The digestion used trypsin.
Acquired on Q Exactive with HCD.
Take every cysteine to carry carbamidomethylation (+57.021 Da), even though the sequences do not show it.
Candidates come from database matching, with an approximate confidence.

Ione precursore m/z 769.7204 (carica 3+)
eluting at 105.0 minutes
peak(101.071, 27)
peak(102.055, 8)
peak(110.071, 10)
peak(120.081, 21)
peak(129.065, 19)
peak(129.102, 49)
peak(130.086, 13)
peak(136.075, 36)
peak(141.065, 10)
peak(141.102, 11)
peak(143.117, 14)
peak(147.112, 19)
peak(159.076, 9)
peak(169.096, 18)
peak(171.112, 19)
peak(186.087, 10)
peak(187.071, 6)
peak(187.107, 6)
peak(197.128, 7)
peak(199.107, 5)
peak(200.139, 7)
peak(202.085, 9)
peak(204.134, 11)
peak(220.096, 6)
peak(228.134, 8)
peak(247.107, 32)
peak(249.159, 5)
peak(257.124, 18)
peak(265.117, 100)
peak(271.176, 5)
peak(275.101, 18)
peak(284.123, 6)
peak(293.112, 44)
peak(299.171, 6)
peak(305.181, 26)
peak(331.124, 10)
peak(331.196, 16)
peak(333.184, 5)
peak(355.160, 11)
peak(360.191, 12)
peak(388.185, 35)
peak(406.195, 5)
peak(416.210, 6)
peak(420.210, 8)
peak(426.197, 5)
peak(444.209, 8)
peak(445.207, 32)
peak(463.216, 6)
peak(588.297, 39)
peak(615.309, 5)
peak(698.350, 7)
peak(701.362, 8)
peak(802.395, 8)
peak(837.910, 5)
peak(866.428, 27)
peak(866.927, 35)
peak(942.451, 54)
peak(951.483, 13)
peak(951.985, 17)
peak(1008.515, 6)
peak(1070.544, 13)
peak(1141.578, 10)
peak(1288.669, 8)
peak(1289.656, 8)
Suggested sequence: EYLGLGASDIFAKPEQPADTGK [99%]
Mods: none | Molecular formula: C103H159N25O35 | Precursor mass error: -1.6 ppm | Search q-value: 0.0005 | Residues the ladder does not order: E1-Y2, S8-D9, I10-F11, P14-Q16, P17-A18
Peak assignments: immonium Q = 101.071; a1 = 102.055; immonium F = 120.081; GA internal = 129.065; y1-18 = 129.102; y1-17 = 130.086; immonium Y = 136.075; AS-18 internal = 141.065; PA-28 internal = 141.102; LG-28 internal = 143.117; y1 = 147.112; AS internal = 159.076; PA internal = 169.096; LG internal = 171.112; AD internal = 187.071; y2-17 = 187.107; AK internal = 200.139; y2 = 204.134; GLG internal = 228.134; a2 = 265.117; b2-18 = 275.101; PAD internal = 284.123; b2 = 293.112; GLGA internal = 299.171; y3 = 305.181; GASD internal = 331.124; PEQ internal = 355.160; b3-18 = 388.185; b3 = 406.195; y4 = 420.210; EQPA internal = 426.197; b4-18 = 445.207; b4 = 463.216; y6 = 588.297; b6-18 = 615.309; y7-18 = 698.350; y13(2+) = 701.362; y15(2+) = 802.395; y16(2+) = 837.910; y17(2+) = 866.428; y17(2+) isotope = 866.927; y9 = 942.451; y19(2+) = 951.483; y19(2+) isotope = 951.985; y10 = 1070.544; y11 = 1141.578